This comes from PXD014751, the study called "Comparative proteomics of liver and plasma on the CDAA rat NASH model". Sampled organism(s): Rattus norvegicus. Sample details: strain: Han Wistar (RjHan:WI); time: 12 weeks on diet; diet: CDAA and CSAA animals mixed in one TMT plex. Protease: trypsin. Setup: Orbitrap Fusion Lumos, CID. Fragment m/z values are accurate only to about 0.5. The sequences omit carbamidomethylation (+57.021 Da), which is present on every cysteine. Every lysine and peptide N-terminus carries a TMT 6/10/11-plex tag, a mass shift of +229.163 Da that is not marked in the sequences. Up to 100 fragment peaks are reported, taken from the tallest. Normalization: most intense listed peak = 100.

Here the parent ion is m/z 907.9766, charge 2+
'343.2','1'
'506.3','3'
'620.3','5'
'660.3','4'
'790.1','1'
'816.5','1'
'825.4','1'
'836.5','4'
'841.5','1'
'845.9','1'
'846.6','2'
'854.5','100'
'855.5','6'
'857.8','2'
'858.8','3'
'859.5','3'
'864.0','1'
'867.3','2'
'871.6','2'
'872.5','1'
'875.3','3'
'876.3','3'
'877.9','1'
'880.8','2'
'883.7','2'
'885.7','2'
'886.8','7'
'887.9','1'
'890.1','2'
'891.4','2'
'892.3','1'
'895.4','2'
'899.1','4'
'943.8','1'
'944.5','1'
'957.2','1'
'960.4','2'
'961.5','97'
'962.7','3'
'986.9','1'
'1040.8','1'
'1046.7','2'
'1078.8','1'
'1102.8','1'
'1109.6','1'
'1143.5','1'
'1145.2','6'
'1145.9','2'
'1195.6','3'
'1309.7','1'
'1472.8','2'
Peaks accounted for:
y8: 854.5
b6: 961.5
y8 iso1: 855.5
b3: 620.3
p-H2O^2: 899.1
y8-H2O: 836.5
y6: 660.3
b2: 506.3
y13: 1472.8
b5: 846.6
Ranking: {"IYNPEDPPGSEVLR": 0.90}
Modifications: only the fixed ones; Chemical formula: C78[13C]4H128N19[15N]O26; Error: -1.5 ppm; Backbone bonds with an ion: 6 of 13; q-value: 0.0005; Protein match: Serum paraoxonase/lactonase 3 (Pon3, Q68FP2); Residues: 292-305; Observed mass: 1813.939 Da; Peptide ends: one end was not made by the enzyme; Residues the ladder does not order: P4-E5, G9-R14